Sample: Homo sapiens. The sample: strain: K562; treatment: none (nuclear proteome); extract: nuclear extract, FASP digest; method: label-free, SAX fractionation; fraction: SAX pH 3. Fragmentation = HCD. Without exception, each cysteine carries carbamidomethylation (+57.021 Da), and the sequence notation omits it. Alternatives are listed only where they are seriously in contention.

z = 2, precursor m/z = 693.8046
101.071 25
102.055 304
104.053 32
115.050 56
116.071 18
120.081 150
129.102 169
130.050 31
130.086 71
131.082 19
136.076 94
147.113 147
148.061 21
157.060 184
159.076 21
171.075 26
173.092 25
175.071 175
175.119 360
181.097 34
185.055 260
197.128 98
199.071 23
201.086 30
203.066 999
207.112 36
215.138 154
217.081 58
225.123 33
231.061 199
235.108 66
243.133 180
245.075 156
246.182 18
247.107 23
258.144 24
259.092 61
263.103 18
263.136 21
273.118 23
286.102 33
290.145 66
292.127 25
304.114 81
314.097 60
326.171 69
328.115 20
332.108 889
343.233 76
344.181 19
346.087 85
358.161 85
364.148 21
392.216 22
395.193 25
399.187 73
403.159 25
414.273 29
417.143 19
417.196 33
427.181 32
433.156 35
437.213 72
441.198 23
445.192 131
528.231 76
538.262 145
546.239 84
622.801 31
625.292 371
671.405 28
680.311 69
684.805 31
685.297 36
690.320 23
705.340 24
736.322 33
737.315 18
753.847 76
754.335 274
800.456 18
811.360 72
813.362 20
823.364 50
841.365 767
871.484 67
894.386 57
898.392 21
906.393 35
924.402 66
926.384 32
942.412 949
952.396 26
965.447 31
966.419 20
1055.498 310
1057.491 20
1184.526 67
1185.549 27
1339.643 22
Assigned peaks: 175.119 = y1 +R, 290.145 = y2 +D, 437.213 = y3 +F, 538.262 = y4 +T, 625.292 = y5 +S, 754.335 = y6 +E, 841.365 = y7 +S, 942.412 = y8 +T, 1055.498 = y9 +L, 203.066 = b2 +SD, 332.108 = b3 +E, 445.192 = b4 +L, 546.239 = b5 +T, 273.118 = y2-NH3, 736.322 = y6-H2O, 737.315 = y6-NH3, 924.402 = y8-H2O, 185.055 = b2-H2O, 314.097 = b3-H2O, 427.181 = b4-H2O, 528.231 = b5-H2O, 175.071 = a2, 304.114 = a3, 417.196 = a4, 197.128 = internal-LT-H2O, 199.071 = internal-SE-H2O, 215.138 = internal-LT, 217.081 = internal-SE, 225.123 = internal-EL-H2O, 235.108 = internal-FD-CO, 243.133 = internal-EL, 245.075 = internal-DE, 263.103 = internal-FD, 326.171 = internal-ELT-H2O, 344.181 = internal-ELT, 358.161 = internal-DEL, 364.148 = internal-TFD, 102.055 = imm(E), 120.081 = imm(F)
Suggested sequence: SDELTSESTFDR - 99%
Molecular formula: C56H87N15O26
Monoisotopic mass: 1385.5947 Da
Precursor mass error: -0.0 ppm
Cleavages seen: 10 of 11
Protein match: Activating transcription factor 7-interacting protein 1 (ATF7IP, Q6VMQ6)
Residues: 276-287
Order not shown by the fragments: S1-D2